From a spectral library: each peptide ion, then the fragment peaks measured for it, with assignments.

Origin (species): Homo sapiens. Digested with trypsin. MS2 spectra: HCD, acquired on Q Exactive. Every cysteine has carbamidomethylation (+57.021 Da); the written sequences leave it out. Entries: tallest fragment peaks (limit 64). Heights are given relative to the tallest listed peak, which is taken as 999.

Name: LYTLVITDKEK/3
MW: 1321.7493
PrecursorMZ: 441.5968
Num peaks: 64
102.056 73 imm. E
110.073 57
120.082 607
120.102 28
129.104 235 y1-H2O
130.067 30 y2-NH3++
130.088 99 y1-NH3
132.082 24
136.077 246 imm. Y
143.120 27
147.115 280 y1
159.096 41
173.132 40
175.122 55
177.104 999
185.167 39
187.075 23
187.146 154
205.100 239
213.163 23
215.143 107
226.123 45
244.132 47
245.129 23
249.167 125 a2
251.108 33
258.163 41
262.143 292
262.201 23
265.126 24
267.155 49
274.122 62
288.139 29
294.184 49
295.144 31
298.125 40
299.128 42
302.119 43
316.133 70
357.255 30
360.204 32
361.211 145
378.209 24 b3
404.253 30 y3
412.714 37
467.232 51
471.284 25
519.282 32 y4
547.295 114
548.301 183
580.318 96 b10-NH3++
581.312 29
584.387 34
605.325 25
620.330 96 y5
658.329 47
659.332 142
676.345 114
677.341 376
697.467 34
733.423 119 y6
734.405 32
832.489 110 y7
945.562 35 y8
P(correct): 99%